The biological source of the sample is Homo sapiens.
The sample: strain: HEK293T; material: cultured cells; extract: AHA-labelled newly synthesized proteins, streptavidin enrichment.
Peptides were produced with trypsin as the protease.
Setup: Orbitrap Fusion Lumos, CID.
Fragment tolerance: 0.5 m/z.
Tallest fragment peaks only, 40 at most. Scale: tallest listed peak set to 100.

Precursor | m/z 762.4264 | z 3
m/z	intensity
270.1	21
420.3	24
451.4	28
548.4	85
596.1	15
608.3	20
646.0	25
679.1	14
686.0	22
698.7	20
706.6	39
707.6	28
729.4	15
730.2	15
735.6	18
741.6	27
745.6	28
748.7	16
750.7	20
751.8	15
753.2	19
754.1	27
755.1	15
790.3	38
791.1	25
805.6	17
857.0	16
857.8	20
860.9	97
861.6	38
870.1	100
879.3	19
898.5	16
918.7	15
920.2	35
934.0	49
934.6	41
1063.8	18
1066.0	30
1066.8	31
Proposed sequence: [+304.2071]-ISMAMQEGAASLSRPK[+304.2071] (confidence 0.90)
Monoisotopic mass: 2284.2529 Da
Intensity explained: 18%
Bond coverage: 5 of 15
From protein: Rho GTPase-activating protein 32 (ARHGAP32, A7KAX9)
Taxon: Homo sapiens
Precursor neutral mass: 2284.257 Da
Labelled peaks:
ion	m/z
y1 +K[+304.2071]	451.4
y2 +P	548.4
y9^2	596.1
y12^2 +MQE	790.3
y15^2 +SMA	934.6